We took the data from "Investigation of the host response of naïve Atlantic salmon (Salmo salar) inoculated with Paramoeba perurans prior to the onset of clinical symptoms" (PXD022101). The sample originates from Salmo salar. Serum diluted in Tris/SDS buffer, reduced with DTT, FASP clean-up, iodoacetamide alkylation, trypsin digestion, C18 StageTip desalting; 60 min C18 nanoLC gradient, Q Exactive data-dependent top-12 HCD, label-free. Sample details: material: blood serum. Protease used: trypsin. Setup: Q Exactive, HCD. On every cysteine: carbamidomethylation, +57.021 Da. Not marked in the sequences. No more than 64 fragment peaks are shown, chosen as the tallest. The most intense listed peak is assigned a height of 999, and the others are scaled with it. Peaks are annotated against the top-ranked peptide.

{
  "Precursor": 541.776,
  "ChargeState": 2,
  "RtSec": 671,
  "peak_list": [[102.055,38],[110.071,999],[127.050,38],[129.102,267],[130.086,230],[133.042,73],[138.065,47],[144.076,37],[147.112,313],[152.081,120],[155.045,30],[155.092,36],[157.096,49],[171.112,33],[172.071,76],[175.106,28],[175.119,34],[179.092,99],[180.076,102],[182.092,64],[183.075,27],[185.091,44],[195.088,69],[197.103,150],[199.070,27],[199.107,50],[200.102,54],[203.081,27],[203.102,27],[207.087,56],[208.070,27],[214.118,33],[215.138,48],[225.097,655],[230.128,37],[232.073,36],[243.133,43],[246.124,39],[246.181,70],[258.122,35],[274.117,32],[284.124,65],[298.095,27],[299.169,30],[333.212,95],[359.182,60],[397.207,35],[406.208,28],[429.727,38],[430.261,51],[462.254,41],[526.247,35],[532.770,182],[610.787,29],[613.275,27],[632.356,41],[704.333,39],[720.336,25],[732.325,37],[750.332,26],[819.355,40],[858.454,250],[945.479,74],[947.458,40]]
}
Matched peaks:
147.112,y_1
246.181,y_2
333.212,y_3
462.254,y_4
632.356,y_6
858.454,y_8
429.727,y_8^2
945.479,y_9
225.097,b_2
750.332,b_7
129.102,y_1-H2O
130.086,y_1-NH3
207.087,b_2-H2O
732.325,b_7-H2O
819.355,b_8-H2O
197.103,a_2
532.770,prec-H2O^2
157.096,int SP-CO
171.112,int GL
185.091,int SP
215.138,int LE-CO
243.133,int LE
284.124,int PEG
397.207,int PEGL
526.247,int PEGLE
613.275,int PEGLES
102.055,immonium E
110.071,immonium H
Shortlist:
* HSPEGLESVK (99%)
Formula: C46H75N13O17
Monoisotopic mass: 1081.5404 Da
Matched intensity: 71%
Cleavages seen: 7 of 9
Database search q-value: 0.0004
From protein: Alpha-2-HS-glycoprotein 1 (ahsg1, A0A1S3KKE9)
Measured neutral mass: 1081.537 Da
Residues the ladder does not order: P3-E4, G5-L6